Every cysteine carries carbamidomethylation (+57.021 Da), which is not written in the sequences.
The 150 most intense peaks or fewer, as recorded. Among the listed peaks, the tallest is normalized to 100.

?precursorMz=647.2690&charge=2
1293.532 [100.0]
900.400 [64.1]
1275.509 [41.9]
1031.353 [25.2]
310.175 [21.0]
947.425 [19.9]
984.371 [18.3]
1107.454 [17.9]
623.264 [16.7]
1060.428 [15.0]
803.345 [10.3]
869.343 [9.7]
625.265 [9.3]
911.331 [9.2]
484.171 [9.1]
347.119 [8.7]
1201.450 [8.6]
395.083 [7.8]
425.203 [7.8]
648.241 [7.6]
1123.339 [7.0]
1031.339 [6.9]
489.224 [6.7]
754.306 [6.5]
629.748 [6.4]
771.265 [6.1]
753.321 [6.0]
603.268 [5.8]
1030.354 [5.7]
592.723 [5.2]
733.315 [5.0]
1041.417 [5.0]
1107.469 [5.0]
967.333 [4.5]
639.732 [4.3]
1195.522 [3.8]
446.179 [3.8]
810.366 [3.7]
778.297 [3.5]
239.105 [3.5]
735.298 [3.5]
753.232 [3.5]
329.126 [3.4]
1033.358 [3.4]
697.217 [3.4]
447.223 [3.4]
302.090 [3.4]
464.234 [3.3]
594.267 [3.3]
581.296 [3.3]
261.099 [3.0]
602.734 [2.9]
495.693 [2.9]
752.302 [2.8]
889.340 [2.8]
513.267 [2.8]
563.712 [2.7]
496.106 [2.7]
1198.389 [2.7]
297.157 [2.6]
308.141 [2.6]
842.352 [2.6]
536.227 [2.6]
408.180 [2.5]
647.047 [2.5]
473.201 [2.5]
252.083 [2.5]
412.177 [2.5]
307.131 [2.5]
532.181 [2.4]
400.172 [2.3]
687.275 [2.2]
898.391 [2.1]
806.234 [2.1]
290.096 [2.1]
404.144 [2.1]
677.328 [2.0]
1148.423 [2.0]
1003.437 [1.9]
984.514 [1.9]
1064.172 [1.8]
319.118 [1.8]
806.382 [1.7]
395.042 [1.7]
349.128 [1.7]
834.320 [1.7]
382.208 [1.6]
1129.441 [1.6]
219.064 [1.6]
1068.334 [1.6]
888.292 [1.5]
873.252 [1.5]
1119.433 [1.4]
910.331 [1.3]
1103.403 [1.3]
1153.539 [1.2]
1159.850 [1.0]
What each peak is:
mz,ion
1293.532,precursor
310.175,y2
947.425,y8
984.371,b8
1107.454,y9
869.343,b7
484.171,b3
347.119,b2
425.203,y3
967.333,b8-NH3
810.366,y7
753.232,b6-NH3
581.296,y5
408.180,y3-NH3
319.118,a2
1129.441,b9-H2O
Ranking:
1) WCHDNGVN(deam)YK (99%)
Modifications: deamidation on N8 | Chemical formula: C56H76N16O18S | Calculated mass: 1292.5244 Da | Error: -0.8 ppm | Explained intensity: 35% | Cleavages seen: 6 of 9 | Precursor neutral mass: 1292.523 Da

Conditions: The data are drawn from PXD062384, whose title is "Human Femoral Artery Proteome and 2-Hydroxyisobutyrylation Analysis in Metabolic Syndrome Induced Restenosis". Material from Homo sapiens was analysed. Digest: trypsin. Which instrument? timsTOF Pro. Fragment m/z values are singly charged equivalents where a charge could be assigned, and as recorded otherwise.